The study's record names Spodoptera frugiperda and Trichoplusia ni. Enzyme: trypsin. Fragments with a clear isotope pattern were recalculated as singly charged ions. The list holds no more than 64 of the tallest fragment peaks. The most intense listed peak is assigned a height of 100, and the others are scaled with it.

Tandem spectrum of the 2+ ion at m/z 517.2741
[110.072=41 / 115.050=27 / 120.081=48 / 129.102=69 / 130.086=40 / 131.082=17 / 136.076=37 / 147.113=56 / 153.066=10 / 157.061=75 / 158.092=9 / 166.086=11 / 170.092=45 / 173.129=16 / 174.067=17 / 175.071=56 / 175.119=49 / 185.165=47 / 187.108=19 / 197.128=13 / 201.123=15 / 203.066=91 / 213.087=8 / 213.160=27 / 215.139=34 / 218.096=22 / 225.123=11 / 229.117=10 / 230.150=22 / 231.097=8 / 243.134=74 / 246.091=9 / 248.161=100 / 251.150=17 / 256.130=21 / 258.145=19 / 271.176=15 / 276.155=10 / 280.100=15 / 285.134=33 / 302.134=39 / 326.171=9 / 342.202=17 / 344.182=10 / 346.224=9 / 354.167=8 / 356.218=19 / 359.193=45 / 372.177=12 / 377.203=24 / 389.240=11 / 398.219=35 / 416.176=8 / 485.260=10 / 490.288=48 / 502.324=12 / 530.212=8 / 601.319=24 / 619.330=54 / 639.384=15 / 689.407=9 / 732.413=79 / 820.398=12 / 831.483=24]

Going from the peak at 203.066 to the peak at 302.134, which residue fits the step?
Here the gap is 99.068, a match for valine (V) with its residue mass of 99.068.

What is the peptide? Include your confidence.
SDVLELETK
Confidence: very high, 99%

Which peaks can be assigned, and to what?
y1-18 (129.102) | y1-17 (130.086) | y1 (147.113) | a2 (175.071) | b2 (203.066) | y2-18 (230.150) | y2 (248.161) | b3 (302.134) | int(LET-18) (326.171) | int(VLE) (342.202) | int(LET) (344.182) | int(ELE-18) (354.167) | int(LEL) (356.218) | y3-18 (359.193) | int(ELE) (372.177) | y3 (377.203) | int(LELE) (485.260) | y4 (490.288) | y5-18 (601.319) | y5 (619.330) | y6 (732.413) | y7 (831.483)